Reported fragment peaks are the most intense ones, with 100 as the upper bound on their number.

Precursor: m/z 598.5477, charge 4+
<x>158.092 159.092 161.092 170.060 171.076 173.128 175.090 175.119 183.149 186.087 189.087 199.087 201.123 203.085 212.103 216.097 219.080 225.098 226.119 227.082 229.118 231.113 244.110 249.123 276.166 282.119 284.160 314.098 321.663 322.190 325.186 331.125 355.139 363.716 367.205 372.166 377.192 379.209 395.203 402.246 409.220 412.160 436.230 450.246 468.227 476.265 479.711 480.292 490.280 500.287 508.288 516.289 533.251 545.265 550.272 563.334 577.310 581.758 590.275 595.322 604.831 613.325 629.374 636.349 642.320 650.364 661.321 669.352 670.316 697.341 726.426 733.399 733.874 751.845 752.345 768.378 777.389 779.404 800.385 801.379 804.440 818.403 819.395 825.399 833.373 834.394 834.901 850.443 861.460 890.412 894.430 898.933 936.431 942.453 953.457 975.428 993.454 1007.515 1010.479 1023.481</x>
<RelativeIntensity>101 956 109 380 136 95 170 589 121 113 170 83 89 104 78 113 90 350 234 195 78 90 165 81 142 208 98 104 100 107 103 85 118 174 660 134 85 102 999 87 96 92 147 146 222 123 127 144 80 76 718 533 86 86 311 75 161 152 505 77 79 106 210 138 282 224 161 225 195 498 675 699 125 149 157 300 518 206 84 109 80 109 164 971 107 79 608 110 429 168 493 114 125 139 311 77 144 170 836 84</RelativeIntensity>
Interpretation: HSGLISQDSEERYYPLNNIR (99%)
Modified residues: none
Chemical formula: C103H159N31O35
Calculated mass: 2390.1615 Da
Explained intensity: 37%
Bonds covered: 17 of 19
Protein match: 2-oxoglutarate dehydrogenase E1 component (sucA, Q5LXC7)
Protein's organism: Ruegeria pomeroyi
Neutral mass: 2390.162 Da
Peak labels: 158.092 = y1-NH3, 175.119 = y1, 225.098 = b2, 282.119 = b3, 325.186 = internal-PLN, 331.125 = internal-SQD, 363.716 = y6²⁺, 377.192 = b4-H2O, 395.203 = b4, 402.246 = y3, 480.292 = a5, 490.280 = b5-H2O, 508.288 = b5, 516.289 = y4, 577.310 = b6-H2O, 595.322 = b6, 604.831 = y9²⁺, 629.374 = y5, 669.352 = y10²⁺, 670.316 = b12²⁺, 726.426 = y6, 733.874 = y11²⁺, 751.845 = b13²⁺, 752.345 = b13²⁺ isotope, 768.378 = y12-H2O²⁺, 777.389 = y12²⁺, 833.373 = b14²⁺, 834.901 = y13²⁺, 890.412 = y14-NH3²⁺, 898.933 = y14²⁺, 942.453 = y15²⁺
Probable second peptide in the scan: WGQGAFNNFR (2+), giving 244.110 = b2, 322.190 = y2, 372.166 = b3, 436.230 = y3, 550.272 = y4, 697.341 = y5, 825.399 = y7, 953.457 = y8, 1010.479 = y9

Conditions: The study covers Alteromonas macleodii and Ruegeria pomeroyi DSS-3. Peptides were produced with trypsin as the protease. Which instrument? Orbitrap Fusion.